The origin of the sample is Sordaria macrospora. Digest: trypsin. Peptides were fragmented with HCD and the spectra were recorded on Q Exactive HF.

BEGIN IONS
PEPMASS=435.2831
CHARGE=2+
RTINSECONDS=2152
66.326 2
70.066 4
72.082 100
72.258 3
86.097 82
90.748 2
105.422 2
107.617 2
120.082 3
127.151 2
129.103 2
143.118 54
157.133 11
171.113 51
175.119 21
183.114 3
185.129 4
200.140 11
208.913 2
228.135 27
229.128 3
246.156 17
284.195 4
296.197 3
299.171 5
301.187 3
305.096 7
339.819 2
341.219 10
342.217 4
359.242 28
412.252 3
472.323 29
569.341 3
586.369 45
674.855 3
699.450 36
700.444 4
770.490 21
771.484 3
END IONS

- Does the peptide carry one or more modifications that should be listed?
  Negative.

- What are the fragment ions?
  {"y1 +R": 175.119, "y2 +A": 246.156, "y3 +L": 359.242, "y4 +I": 472.323, "y5 +N": 586.369, "y6 +L": 699.450, "y7 +A": 770.490, "b2 +VA": 171.113, "b3 +L": 284.195, "y2-NH3": 229.128, "y3-NH3": 342.217, "y5-NH3": 569.341, "a2": 143.118, "int(AL-CO)": 157.133, "int(AL)": 185.129, "int(LN-CO)": 200.140, "int(LN)": 228.135, "int(ALN)": 299.171, "int(LNI)": 341.219, "immonium V": 72.082, "immonium L/I": 86.097}

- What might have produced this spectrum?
  VALNILAR [near certain]